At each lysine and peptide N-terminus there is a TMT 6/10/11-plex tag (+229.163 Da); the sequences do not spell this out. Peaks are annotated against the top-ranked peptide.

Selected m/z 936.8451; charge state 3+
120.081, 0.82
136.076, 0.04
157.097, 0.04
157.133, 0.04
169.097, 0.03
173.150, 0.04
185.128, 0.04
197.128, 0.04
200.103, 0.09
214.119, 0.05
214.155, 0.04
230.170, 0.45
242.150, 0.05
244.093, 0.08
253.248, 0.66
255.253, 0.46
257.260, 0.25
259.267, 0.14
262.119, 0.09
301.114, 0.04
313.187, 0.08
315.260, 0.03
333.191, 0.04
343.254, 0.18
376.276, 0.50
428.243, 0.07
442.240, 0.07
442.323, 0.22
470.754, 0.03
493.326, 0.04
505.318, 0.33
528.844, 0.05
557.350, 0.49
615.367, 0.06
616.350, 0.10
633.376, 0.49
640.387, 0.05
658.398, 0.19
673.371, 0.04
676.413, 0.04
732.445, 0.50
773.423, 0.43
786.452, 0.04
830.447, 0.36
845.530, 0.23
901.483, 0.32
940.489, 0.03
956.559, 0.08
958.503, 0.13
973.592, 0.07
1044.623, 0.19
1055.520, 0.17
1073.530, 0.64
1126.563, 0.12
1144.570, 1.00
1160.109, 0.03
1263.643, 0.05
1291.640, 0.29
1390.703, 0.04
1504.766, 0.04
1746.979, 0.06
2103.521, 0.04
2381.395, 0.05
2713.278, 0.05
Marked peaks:
y1 +K	376.276
y2 +E	505.318
y3 +Q	633.376
y4 +V	732.445
y5 +L	845.530
y6 +Q	973.592
y7 +A	1044.623
b1 +L	343.254
b2 +V	442.323
b3 +D	557.350
b4 +T	658.398
b5 +N(deam)	773.423
b6 +G	830.447
b7 +A	901.483
b8 +G	958.503
b9 +D	1073.530
b10 +A	1144.570
b11 +F	1291.640
b12 +V	1390.703
y3-H2O	615.367
y3-NH3	616.350
y6-NH3	956.559
b4-H2O	640.387
b8-H2O	940.489
b9-H2O	1055.520
b10-H2O	1126.563
a1	315.260
a11	1263.643
internal-VG	157.097
internal-LA-CO	157.133
internal-LA	185.128
internal-AQ	200.103
internal-VGG	214.119
internal-QL-CO	214.155
internal-QL	242.150
internal-N(deam)GA	244.093
internal-GGF	262.119
internal-N(deam)GAG	301.114
internal-LAQ	313.187
imm F	120.081
tag ion	230.170
Putative peptide: LVDTN(deam)GAGDAFVGGFLAQLVQEK [99%]
Molecular formula: C121[13C]8H204N28[15N]2O39
Explained intensity: 80%
Bond coverage: 19 of 22
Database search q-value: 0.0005
Organism: Pisum sativum
Neutral mass: 2807.513 Da
Stretches of unproven order: G13-L16

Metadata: Organism: Lathyrus oleraceus subsp. oleraceus. Recorded for this sample: material: seed protein isolate. The sample was digested using trypsin. Mass spectrometer used: Q Exactive.